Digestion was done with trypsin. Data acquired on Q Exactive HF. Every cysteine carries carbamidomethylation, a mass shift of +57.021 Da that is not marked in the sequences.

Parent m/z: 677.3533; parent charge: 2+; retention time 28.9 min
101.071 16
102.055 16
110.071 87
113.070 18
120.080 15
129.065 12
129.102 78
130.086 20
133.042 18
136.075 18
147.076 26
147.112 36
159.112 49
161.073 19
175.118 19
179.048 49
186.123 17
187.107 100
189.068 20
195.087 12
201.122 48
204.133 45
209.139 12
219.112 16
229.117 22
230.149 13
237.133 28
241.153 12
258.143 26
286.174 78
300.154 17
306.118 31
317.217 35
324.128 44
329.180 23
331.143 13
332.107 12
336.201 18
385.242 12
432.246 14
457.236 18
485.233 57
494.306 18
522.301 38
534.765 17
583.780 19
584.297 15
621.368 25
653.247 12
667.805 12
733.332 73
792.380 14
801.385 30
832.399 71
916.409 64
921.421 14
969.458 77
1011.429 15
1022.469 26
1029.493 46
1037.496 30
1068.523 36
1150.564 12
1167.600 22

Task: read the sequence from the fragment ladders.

From precursor m/z 677.3533 and charge 2+, the neutral mass comes to 1352.692 Da.

Series: y; read from: C-terminus; start: water plus a proton (19.018):
y1 147.112: +128.094 = K
y2 204.133: +57.021 = G
y3 317.217: +113.084 = L/I
y4 432.246: +115.029 = D
y(n) 733.332: +301.086 = an unresolved gap
y(n) 832.399: +99.067 = V
y(n) 969.458: +137.059 = H
y(n) 1068.523: +99.065 = V
y(n) 1167.600: +99.077 = V
Step from the final y ion to the whole peptide (MH+): 186.10 = a mass that would fit S + V

b ions, from the N-terminus, starting at a proton (1.007):
b2 187.107: +186.100 = a mass that would fit S + V
b3 286.174: +99.067 = V
b4 385.242: +99.068 = V
b5 522.301: +137.059 = H
b6 621.368: +99.067 = V
b(n) 1150.564: +529.196 = an unresolved gap
Step from the final b ion to the whole peptide (MH+ - H2O): 185.12 = a mass that would fit G + K

These steps get as far as [186.100]VVHV[301.086]DLGK, leaving the gaps open. Any L could be I.

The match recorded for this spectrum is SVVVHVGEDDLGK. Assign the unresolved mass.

Gap 186.100 -> SV (186.100)
Gap 301.086 -> GED (301.091)
Peptide mass: 1352.694 Da (calculated).

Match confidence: very high
Assigned peaks: 102.055 = imm(E); 110.071 = imm(H); 129.102 = y1-H2O; 130.086 = y1-NH3; 147.112 = y1; 159.112 = a2; 186.123 = y2-H2O; 187.107 = b2; 201.122 = internal-DL-CO; 204.133 = y2; 209.139 = internal-VH-CO; 229.117 = internal-DL; 237.133 = internal-VH; 286.174 = b3; 317.217 = y3; 336.201 = internal-VVH; 385.242 = b4; 432.246 = y4; 485.233 = y9 2+; 494.306 = a5; 522.301 = b5; 534.765 = y10 2+; 584.297 = y11 2+; 621.368 = b6; 733.332 = y7; 832.399 = y8; 969.458 = y9; 1068.523 = y10; 1150.564 = b11; 1167.600 = y11